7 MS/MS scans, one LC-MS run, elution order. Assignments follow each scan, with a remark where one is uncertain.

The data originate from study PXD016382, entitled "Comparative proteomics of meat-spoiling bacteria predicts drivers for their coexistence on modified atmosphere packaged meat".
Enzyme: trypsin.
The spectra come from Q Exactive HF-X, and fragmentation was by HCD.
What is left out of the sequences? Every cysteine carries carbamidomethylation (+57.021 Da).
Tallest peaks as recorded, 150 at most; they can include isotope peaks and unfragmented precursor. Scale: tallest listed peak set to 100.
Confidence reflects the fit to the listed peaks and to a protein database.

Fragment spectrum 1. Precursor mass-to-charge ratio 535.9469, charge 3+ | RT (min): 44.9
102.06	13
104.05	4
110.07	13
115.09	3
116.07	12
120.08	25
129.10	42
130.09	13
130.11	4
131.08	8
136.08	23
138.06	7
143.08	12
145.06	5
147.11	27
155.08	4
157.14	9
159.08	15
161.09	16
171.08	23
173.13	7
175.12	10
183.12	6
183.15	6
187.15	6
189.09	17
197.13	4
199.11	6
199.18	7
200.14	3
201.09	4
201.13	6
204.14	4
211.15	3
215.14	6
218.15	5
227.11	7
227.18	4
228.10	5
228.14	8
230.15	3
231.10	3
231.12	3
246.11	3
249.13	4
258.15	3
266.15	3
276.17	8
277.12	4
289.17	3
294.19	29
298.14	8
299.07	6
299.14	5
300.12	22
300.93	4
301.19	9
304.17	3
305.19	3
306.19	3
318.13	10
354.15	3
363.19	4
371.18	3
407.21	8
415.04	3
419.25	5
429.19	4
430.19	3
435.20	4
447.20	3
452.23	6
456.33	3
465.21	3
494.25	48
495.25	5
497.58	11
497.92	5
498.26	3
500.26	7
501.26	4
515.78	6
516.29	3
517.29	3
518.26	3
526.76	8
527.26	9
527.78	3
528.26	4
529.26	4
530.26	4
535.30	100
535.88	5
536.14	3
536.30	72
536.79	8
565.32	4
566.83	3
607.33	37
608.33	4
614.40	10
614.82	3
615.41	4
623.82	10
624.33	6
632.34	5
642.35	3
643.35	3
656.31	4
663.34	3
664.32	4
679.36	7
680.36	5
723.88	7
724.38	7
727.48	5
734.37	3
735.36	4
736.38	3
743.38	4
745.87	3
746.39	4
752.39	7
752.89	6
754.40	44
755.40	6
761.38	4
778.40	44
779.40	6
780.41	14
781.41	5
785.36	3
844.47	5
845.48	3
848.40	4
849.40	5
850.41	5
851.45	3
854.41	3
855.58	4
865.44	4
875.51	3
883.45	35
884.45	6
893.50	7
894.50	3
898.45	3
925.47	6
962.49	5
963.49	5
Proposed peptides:
  TGSITDHLTNLYNR with an M+1 precursor - 99%
Modifications: none
Taxon: Carnobacterium maltaromaticum
Precursor neutral mass: 1604.819 Da (M+1 peak)
What each peak is: 175.12: y1 | 289.17: y2 | 452.23: y3 | 565.32: y4 | 679.36: y5 | 780.41: y6 | 893.50: y7 | 515.78: y8(2+) | 623.82: y10(2+) | 723.88: y12(2+) | 752.39: y13(2+) | 159.08: b2 | 246.11: b3 | 435.20: y3-NH3 | 614.82: y10-H2O(2+) | 743.38: y13-H2O(2+) | 228.10: b3-H2O | 131.08: a2 | 110.07: imm. H | 136.08: imm. Y | 516.29: y8(2+) M+1 | 624.33: y10(2+) M+1 | 680.36: y5 M+1 | 724.38: y12(2+) M+1 | 752.89: y13(2+) M+1 | 781.41: y6 M+1 | 894.50: y7 M+1

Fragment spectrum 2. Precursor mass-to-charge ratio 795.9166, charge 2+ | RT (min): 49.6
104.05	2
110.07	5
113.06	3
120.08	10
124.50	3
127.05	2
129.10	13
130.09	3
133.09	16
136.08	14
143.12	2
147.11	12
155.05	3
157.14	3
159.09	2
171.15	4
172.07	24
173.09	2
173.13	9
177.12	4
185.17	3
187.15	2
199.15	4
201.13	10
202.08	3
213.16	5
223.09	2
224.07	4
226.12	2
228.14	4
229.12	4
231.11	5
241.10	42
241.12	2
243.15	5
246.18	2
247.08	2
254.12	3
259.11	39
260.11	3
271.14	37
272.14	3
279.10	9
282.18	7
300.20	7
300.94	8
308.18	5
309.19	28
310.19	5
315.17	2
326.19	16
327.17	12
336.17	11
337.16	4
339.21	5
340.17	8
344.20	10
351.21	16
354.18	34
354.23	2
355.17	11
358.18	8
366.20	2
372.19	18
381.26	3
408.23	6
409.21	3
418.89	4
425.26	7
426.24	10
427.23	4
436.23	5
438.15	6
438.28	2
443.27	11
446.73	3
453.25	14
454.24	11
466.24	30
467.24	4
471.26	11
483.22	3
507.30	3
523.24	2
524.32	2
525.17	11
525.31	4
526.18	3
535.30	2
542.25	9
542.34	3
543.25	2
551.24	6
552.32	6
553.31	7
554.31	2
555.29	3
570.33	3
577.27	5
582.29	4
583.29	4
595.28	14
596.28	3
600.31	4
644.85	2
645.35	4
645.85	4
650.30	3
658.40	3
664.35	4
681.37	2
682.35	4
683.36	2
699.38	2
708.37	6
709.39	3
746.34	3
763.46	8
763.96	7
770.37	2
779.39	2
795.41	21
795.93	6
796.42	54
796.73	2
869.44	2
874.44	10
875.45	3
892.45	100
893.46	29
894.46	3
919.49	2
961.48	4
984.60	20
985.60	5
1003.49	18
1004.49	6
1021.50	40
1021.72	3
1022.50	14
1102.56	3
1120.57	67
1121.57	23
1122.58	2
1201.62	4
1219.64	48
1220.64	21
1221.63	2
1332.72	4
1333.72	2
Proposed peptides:
  GNSIVVEPSIEN[+0.9840]GFK - 99%
Modifications: deamidation on N12
Error: +15.7 ppm
Taxon: Carnobacterium maltaromaticum
Precursor neutral mass: 1589.819 Da
What each peak is: 147.11: y1 | 351.21: y3 | 466.24: y4 | 595.28: y5 | 708.37: y6 | 892.45: y8 | 446.73: y8(2+) | 1021.50: y9 | 1120.57: y10 | 1219.64: y11 | 1332.72: y12 | 172.07: b2 | 259.11: b3 | 372.19: b4 | 471.26: b5 | 570.33: b6 | 699.38: b7 | 129.10: y1-H2O | 130.09: y1-NH3 | 577.27: y5-H2O | 874.44: y8-H2O | 1003.49: y9-H2O | 1102.56: y10-H2O | 1201.62: y11-H2O | 155.05: b2-NH3 | 241.10: b3-H2O | 354.18: b4-H2O | 355.17: b4-NH3 | 453.25: b5-H2O | 454.24: b5-NH3 | 552.32: b6-H2O | 553.31: b6-NH3 | 681.37: b7-H2O | 682.35: b7-NH3 | 231.11: a3 | 344.20: a4 | 443.27: a5 | 542.34: a6 | 171.15: internal VV-CO | 173.13: internal SI-CO | 185.17: internal IV-CO | 199.15: internal VV | 201.13: internal SI | 202.08: internal NS | 213.16: internal IV | 229.12: internal VE | 282.18: internal SIV-H2O | 300.20: internal SIV | 315.17: internal NSI | 542.25: internal PSIEN[+0.9840] | 120.08: imm. F | 260.11: b3 M+1 | 467.24: y4 M+1 | 554.31: b6-NH3 M+1 | 596.28: y5 M+1 | 683.36: b7-NH3 M+1 | 875.45: y8-H2O M+1 | 893.46: y8 M+1 | 894.46: y8 M+2 | 1004.49: y9-H2O M+1 | 1022.50: y9 M+1 | 1121.57: y10 M+1 | 1122.58: y10 M+2 | 1220.64: y11 M+1 | 1221.63: y11 M+2

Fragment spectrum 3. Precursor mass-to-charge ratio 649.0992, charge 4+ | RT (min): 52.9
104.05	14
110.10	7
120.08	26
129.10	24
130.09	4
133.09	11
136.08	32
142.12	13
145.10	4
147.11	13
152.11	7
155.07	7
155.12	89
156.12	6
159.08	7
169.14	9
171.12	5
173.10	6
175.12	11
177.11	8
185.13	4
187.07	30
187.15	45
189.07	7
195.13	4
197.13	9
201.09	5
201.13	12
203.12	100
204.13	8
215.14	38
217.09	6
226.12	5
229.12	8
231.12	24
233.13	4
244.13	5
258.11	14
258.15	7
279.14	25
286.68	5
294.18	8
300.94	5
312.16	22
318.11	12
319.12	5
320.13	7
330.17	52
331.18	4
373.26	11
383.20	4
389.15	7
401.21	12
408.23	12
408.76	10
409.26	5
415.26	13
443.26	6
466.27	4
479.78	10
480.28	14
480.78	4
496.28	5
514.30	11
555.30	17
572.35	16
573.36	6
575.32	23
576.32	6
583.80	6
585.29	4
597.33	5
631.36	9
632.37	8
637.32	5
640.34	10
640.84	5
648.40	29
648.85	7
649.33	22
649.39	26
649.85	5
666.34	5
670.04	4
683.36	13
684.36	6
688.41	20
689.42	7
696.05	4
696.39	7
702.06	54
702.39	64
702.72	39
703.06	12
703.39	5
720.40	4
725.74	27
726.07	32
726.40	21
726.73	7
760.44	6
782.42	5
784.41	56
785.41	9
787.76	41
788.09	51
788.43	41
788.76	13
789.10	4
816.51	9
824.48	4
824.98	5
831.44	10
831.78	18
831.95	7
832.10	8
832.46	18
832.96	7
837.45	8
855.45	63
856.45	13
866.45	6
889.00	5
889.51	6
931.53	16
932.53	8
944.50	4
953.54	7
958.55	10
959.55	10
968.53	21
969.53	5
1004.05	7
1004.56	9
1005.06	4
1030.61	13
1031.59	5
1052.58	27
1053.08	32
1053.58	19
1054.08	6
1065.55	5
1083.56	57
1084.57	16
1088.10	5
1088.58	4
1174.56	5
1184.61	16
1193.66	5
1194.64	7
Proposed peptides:
  VMGEAPTEEKVNLYVDKISDVVR with an M+2 precursor - 99%
Modifications: none
Taxon: Carnobacterium maltaromaticum
Precursor neutral mass: 2592.368 Da (M+2 peak)
What each peak is: 175.12: y1 | 373.26: y3 | 575.32: y5 | 688.41: y6 | 816.51: y7 | 408.76: y7(2+) | 931.53: y8 | 466.27: y8(2+) | 1030.61: y9 | 1193.66: y10 | 597.33: y10(2+) | 760.44: y13(2+) | 824.48: y14(2+) | 889.00: y15(2+) | 953.54: y16(2+) | 1004.05: y17(2+) | 1052.58: y18(2+) | 702.06: y18(3+) | 1088.10: y19(2+) | 725.74: y19(3+) | 787.76: y21(3+) | 831.44: y22(3+) | 231.12: b2 | 203.12: a2 | 258.11: internal GEA | 318.11: internal MGE | 401.21: internal SDVV | 585.29: internal PTEEK | 684.36: internal PTEEKV | 104.05: imm. M | 136.08: imm. Y | 204.13: a2 M+1 | 319.12: internal MGE M+1 | 409.26: y7(2+) M+1 | 576.32: y5 M+1 | 689.42: y6 M+1 | 702.39: y18(3+) M+1 | 702.72: y18(3+) M+2 | 703.06: y18(3+) M+3 | 726.07: y19(3+) M+1 | 726.40: y19(3+) M+2 | 726.73: y19(3+) M+3 | 788.09: y21(3+) M+1 | 788.43: y21(3+) M+2 | 788.76: y21(3+) M+3 | 824.98: y14(2+) M+1 | 831.78: y22(3+) M+1 | 932.53: y8 M+1 | 1004.56: y17(2+) M+1 | 1005.06: y17(2+) M+2 | 1053.08: y18(2+) M+1 | 1053.58: y18(2+) M+2 | 1054.08: y18(2+) M+3

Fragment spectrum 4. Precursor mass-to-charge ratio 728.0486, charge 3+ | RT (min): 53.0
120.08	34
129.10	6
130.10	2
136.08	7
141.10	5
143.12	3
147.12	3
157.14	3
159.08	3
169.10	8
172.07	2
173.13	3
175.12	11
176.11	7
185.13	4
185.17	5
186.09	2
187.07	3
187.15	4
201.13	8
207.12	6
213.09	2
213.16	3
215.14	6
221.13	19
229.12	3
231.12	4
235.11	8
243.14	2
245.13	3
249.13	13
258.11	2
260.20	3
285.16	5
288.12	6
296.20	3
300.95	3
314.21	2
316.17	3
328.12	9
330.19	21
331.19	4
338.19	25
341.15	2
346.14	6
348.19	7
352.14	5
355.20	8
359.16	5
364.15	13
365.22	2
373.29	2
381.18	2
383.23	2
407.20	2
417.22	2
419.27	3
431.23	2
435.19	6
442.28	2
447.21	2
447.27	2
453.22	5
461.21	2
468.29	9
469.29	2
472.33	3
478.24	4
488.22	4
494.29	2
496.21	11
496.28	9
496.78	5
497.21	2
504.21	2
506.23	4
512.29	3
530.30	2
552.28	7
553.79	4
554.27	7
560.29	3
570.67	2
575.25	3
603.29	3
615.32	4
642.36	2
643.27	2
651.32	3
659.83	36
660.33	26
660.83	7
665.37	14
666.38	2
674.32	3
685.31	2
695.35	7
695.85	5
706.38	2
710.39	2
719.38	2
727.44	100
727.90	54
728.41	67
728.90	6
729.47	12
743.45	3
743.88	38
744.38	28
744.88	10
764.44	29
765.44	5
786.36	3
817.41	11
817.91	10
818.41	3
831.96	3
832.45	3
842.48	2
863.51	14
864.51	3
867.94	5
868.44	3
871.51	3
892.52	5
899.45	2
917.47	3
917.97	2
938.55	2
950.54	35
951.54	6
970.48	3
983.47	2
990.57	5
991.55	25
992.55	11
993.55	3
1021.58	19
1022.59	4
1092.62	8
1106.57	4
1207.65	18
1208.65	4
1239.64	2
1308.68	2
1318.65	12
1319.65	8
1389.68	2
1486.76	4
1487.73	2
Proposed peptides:
  FSIVTFPAPDDPSQNYVKR with an M+1 precursor - 99%
Modifications: none
Taxon: Carnobacterium maltaromaticum
Precursor neutral mass: 2181.124 Da (M+1 peak)
What each peak is: 175.12: y1 | 991.55: y8 | 496.28: y8(2+) | 1106.57: y9 | 553.79: y9(2+) | 1318.65: y11 | 659.83: y11(2+) | 1389.68: y12 | 695.35: y12(2+) | 1486.76: y13 | 743.88: y13(2+) | 817.41: y14(2+) | 867.94: y15(2+) | 917.47: y16(2+) | 235.11: b2 | 348.19: b3 | 447.27: b4 | 651.32: y11-NH3(2+) | 330.19: b3-H2O | 530.30: b5-H2O | 207.12: a2 | 419.27: a4 | 296.20: internal IVT-H2O | 314.21: internal IVT | 316.17: internal FPA | 328.12: internal PDD | 381.18: internal PAPD | 417.22: internal TFPA | 496.21: internal PAPDD | 120.08: imm. F | 136.08: imm. Y | 331.19: b3-H2O M+1 | 496.78: y8(2+) M+1 | 497.21: internal PAPDD M+1 | 660.33: y11(2+) M+1 | 660.83: y11(2+) M+2 | 695.85: y12(2+) M+1 | 744.38: y13(2+) M+1 | 744.88: y13(2+) M+2 | 817.91: y14(2+) M+1 | 818.41: y14(2+) M+2 | 868.44: y15(2+) M+1 | 917.97: y16(2+) M+1 | 992.55: y8 M+1 | 993.55: y8 M+2 | 1319.65: y11 M+1

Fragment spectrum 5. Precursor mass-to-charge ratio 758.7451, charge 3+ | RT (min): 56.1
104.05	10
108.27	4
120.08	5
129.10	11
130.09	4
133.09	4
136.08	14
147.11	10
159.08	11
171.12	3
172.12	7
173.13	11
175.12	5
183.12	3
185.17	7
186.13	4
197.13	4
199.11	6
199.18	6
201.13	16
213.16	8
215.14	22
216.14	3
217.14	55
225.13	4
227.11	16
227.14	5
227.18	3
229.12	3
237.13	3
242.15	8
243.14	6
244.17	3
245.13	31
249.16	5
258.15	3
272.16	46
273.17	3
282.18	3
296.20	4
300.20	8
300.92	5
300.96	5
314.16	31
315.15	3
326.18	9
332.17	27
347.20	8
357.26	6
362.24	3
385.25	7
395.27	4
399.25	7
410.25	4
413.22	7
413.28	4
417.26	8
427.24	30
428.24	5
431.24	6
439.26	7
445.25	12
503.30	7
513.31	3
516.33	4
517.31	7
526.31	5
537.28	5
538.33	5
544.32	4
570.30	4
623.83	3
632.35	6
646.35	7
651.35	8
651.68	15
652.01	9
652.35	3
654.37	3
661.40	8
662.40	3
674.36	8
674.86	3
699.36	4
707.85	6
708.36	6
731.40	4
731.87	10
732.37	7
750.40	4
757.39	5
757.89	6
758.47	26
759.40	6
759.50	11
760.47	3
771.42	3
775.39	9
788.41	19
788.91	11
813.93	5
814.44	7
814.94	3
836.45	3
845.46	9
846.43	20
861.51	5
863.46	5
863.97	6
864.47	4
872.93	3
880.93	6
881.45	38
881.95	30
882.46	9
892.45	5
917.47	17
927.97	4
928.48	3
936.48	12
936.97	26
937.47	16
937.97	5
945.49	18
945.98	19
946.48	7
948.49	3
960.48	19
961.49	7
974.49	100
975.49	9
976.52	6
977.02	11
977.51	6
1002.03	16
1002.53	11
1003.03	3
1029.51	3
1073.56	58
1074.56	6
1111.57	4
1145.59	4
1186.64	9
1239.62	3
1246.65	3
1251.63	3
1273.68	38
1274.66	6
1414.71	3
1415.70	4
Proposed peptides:
  TGLIQWLDTTGKN[+0.9840]NVETLNR - 45%
  TGLIQWLDTTGKNN[+0.9840]VETLNR - 40%
These differ only in where the modification sits.
Taxon: Carnobacterium maltaromaticum
Precursor neutral mass: 2273.213 Da
What each peak is, taking the likeliest candidate: 175.12: y1 | 503.30: y4 | 632.35: y5 | 731.40: y6 | 845.46: y7 | 960.48: y8 | 1145.59: y10 | 1246.65: y11 | 623.83: y11(2+) | 674.36: y12(2+) | 731.87: y13(2+) | 788.41: y14(2+) | 881.45: y15(2+) | 945.49: y16(2+) | 1002.03: y17(2+) | 159.08: b2 | 272.16: b3 | 385.25: b4 | 513.31: b5 | 1186.64: b11 | 936.97: b17(2+) | 872.93: y15-NH3(2+) | 936.48: y16-H2O(2+) | 927.97: b17-H2O(2+) | 244.17: a3 | 357.26: a4 | 273.17: b3 M+1 | 674.86: y12(2+) M+1 | 732.37: y13(2+) M+1 | 788.91: y14(2+) M+1 | 881.95: y15(2+) M+1 | 882.46: y15(2+) M+2 | 928.48: b17-H2O(2+) M+1 | 937.47: b17(2+) M+1 | 937.97: b17(2+) M+2 | 945.98: y16(2+) M+1 | 946.48: y16(2+) M+2 | 961.49: y8 M+1 | 1002.53: y17(2+) M+1 | 1003.03: y17(2+) M+2

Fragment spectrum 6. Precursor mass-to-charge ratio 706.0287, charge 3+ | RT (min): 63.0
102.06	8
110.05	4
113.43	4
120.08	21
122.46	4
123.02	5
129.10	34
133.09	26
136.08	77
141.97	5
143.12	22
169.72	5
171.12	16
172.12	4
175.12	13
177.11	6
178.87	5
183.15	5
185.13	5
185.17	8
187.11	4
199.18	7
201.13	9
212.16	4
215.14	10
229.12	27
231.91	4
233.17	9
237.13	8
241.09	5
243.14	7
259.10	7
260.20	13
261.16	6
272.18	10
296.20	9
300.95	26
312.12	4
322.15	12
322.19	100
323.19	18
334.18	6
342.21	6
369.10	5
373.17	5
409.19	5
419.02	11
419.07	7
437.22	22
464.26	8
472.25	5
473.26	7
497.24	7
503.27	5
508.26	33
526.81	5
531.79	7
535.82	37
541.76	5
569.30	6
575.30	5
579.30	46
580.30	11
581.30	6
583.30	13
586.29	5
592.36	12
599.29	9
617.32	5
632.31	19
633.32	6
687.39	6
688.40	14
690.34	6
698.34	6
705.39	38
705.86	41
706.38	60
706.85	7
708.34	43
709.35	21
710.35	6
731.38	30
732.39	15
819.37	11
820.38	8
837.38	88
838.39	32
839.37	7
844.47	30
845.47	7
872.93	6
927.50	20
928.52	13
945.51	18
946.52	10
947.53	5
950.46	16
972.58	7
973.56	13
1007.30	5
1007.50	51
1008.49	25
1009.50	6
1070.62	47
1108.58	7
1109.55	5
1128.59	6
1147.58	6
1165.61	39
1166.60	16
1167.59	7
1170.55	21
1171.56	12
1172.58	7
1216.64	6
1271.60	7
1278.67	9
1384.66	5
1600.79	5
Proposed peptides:
  KMTAAEVLTYGIEEAADFR with an M+1 precursor - 99%
Modifications: none
Taxon: Carnobacterium maltaromaticum
Precursor neutral mass: 2115.064 Da (M+1 peak)
What each peak is: 175.12: y1 | 322.19: y2 | 437.22: y3 | 508.26: y4 | 579.30: y5 | 708.34: y6 | 837.38: y7 | 950.46: y8 | 1007.50: y9 | 1170.55: y10 | 1271.60: y11 | 503.27: b5 | 632.31: b6 | 731.38: b7 | 844.47: b8 | 945.51: b9 | 473.26: b9(2+) | 1108.58: b10 | 1165.61: b11 | 583.30: b11(2+) | 1278.67: b12 | 690.34: y6-H2O | 819.37: y7-H2O | 243.14: b5-H2O(2+) | 927.50: b9-H2O | 464.26: b9-H2O(2+) | 1147.58: b11-H2O | 143.12: internal GI-CO | 171.12: internal GI | 201.13: internal EV-CO | 215.14: internal LT | 229.12: internal EV | 241.09: internal EE-H2O | 259.10: internal EE | 322.15: internal TYG | 334.18: internal YGI | 342.21: internal EVL | 373.17: internal TAAE | 102.06: imm. E | 120.08: imm. F | 136.08: imm. Y | 172.12: internal GI M+1 | 323.19: y2 M+1 | 580.30: y5 M+1 | 581.30: y5 M+2 | 709.35: y6 M+1 | 710.35: y6 M+2 | 732.39: b7 M+1 | 820.38: y7-H2O M+1 | 838.39: y7 M+1 | 845.47: b8 M+1 | 946.52: b9 M+1 | 1008.49: y9 M+1 | 1009.50: y9 M+2 | 1166.60: b11 M+1 | 1171.56: y10 M+1

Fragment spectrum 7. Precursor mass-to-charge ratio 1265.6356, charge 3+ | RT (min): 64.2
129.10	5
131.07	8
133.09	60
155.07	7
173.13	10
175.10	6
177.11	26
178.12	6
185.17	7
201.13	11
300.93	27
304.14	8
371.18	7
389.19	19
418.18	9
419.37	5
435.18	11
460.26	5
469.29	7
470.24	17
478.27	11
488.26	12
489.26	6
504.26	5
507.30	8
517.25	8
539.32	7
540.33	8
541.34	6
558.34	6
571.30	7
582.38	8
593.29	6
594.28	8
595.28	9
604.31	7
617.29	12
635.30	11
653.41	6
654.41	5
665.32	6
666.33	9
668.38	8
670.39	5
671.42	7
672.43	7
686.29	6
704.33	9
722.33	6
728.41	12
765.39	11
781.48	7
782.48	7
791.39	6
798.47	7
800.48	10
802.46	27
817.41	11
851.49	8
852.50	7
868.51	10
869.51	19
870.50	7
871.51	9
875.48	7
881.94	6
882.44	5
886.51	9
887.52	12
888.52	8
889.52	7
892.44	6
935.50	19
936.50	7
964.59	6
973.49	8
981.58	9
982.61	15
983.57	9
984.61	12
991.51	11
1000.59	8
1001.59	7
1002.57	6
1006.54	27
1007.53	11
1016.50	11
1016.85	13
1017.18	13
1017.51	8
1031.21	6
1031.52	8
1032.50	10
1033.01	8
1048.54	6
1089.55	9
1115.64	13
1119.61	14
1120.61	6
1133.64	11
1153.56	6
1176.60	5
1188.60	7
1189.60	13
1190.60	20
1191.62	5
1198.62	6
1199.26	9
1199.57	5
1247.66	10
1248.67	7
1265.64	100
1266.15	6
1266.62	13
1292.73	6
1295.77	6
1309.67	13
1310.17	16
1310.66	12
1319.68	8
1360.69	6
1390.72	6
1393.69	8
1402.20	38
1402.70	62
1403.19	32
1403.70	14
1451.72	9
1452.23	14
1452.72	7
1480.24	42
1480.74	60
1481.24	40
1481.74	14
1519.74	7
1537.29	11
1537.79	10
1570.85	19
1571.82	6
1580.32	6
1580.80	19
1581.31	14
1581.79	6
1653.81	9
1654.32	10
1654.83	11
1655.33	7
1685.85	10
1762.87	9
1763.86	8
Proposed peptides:
  SIMGVM[+15.9949]SLGVGQGADVVITAEGADEAEAIAGIEETMKK with an M+1 precursor - 90%
Modifications: oxidation on M6
Taxon: Carnobacterium maltaromaticum
Precursor neutral mass: 3793.885 Da (M+1 peak)
What each peak is: 507.30: y4 | 765.39: y6 | 935.50: y8 | 1006.54: y9 | 1119.61: y10 | 1319.68: y12 | 1390.72: y13 | 1519.74: y14 | 1762.87: y17 | 881.94: y17(2+) | 1032.50: y20(2+) | 1309.67: y26(2+) | 1402.20: y28(2+) | 1451.72: y29(2+) | 1480.24: y30(2+) | 1580.32: y32(2+) | 1653.81: y33(2+) | 201.13: b2 | 389.19: b4 | 488.26: b5 | 635.30: b6 | 722.33: b7 | 892.44: b9 | 991.51: b10 | 1048.54: b11 | 1176.60: b12 | 129.10: y1-H2O | 1393.69: y28-NH3(2+) | 1571.82: y32-NH3(2+) | 371.18: b4-H2O | 470.24: b5-H2O | 571.30: b6-CH4SO | 617.29: b6-H2O | 704.33: b7-H2O | 817.41: b8-H2O | 973.49: b10-H2O | 173.13: a2 | 460.26: a5 | 304.14: internal GVM[+15.9949] | 435.18: internal MGVM[+15.9949] | 489.26: b5 M+1 | 882.44: y17(2+) M+1 | 1007.53: y9 M+1 | 1033.01: y20(2+) M+1 | 1120.61: y10 M+1 | 1310.17: y26(2+) M+1 | 1402.70: y28(2+) M+1 | 1403.19: y28(2+) M+2 | 1403.70: y28(2+) M+3 | 1452.23: y29(2+) M+1 | 1452.72: y29(2+) M+2 | 1480.74: y30(2+) M+1 | 1481.24: y30(2+) M+2 | 1481.74: y30(2+) M+3 | 1654.32: y33(2+) M+1 | 1654.83: y33(2+) M+2 | 1655.33: y33(2+) M+3 | 1763.86: y17 M+1